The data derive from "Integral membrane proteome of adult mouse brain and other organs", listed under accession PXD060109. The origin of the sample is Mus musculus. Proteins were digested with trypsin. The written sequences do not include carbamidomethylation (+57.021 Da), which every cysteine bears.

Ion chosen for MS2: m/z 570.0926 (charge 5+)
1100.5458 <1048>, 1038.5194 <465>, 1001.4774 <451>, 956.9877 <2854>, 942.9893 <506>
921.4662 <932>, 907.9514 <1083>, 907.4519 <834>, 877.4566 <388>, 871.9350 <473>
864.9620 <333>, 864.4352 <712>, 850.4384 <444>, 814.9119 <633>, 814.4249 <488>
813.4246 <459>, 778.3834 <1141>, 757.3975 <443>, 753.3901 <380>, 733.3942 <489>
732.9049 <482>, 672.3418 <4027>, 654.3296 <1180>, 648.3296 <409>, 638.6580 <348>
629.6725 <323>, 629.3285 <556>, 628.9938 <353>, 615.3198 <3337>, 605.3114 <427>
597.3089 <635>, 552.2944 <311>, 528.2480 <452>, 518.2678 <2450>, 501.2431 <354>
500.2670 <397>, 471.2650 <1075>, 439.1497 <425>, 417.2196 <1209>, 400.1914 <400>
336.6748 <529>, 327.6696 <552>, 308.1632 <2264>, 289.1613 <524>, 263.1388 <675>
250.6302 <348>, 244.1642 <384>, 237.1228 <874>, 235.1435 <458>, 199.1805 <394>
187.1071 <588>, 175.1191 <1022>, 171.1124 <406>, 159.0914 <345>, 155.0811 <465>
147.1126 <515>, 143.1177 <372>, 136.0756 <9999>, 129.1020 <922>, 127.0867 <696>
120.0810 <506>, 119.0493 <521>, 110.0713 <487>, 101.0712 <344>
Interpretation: TYTVRNEHVKWVDVGGAYVGPTQNR
Est. probability: 99%
Formula: C126H192N38O38
Calculated mass: 2845.4260 Da
Precursor mass error: +0.2 ppm
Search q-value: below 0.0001
Protein: Amine oxidase [flavin-containing] A (Maoa, Q64133)
Position in protein: 52-76
Measured neutral mass: 2845.427 Da
Peak annotations: 136.08 is immonium Y; 672.34 is y_6; 615.32 is y_5; 956.99 is b_17(2+); 518.27 is y_4; 308.16 is y_5(2+); 417.22 is y_3; 654.33 is y_6-H2O; 471.27 is internal-TVRN; 1100.55 is b_9; 175.12 is y_1; 921.47 is b_16(2+); 237.12 is a_2; 127.09 is internal-GP-CO; 263.14 is internal-YV; 597.31 is y_5-H2O; 814.91 is b_13(2+); 327.67 is y_6-H2O(2+); 336.67 is y_6(2+); 289.16 is y_2; 110.07 is immonium H; 155.08 is internal-GP; 1038.52 is b_18(2+); 235.14 is internal-YV-CO; 1001.48 is b_8; 757.40 is b_12(2+); 400.19 is y_3-NH3; 501.24 is b_8(2+); 250.63 is y_4-H2O(2+); 159.09 is immonium W; 101.07 is immonium Q